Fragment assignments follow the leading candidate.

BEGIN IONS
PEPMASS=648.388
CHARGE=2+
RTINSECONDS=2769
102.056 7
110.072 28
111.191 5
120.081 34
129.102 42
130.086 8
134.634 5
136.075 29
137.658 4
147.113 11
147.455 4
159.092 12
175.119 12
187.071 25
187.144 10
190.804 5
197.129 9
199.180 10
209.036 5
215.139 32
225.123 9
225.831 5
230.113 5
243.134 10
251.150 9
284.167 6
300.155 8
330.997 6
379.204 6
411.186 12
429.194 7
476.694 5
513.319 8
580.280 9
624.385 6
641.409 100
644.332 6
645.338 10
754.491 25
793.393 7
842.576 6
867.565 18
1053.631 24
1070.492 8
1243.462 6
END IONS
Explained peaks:
102.056	a1
129.102	y1-H2O
130.086	y1-NH3
147.113	y1
187.071	internal-GE
215.139	a2
225.123	b2-H2O
243.134	b2
300.155	b3
411.186	b4-H2O
429.194	b4
624.385	y5-NH3
641.409	y5
754.491	y6
867.565	y7
1053.631	y9
Hits:
- ELGELIPLRQK, probability 99%
PTMs: none | Elemental formula: C58H102N16O17 | Calculated monoisotopic mass: 1294.7609 Da | Matched intensity: 56% | Backbone bonds with an ion: 6 of 10 | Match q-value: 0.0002 | Observed mass: 1294.761 Da | Stretches of unproven order: E1-L2, P7-Q10

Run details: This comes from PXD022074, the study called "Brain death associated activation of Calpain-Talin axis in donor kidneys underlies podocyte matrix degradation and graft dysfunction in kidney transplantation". The specimen is from Homo sapiens. The sample: run type: fraction series; material: kidney cortex biopsy, pooled; fraction: gel slice 04. The enzyme used for digestion was trypsin. Instrument used: Q Exactive HF.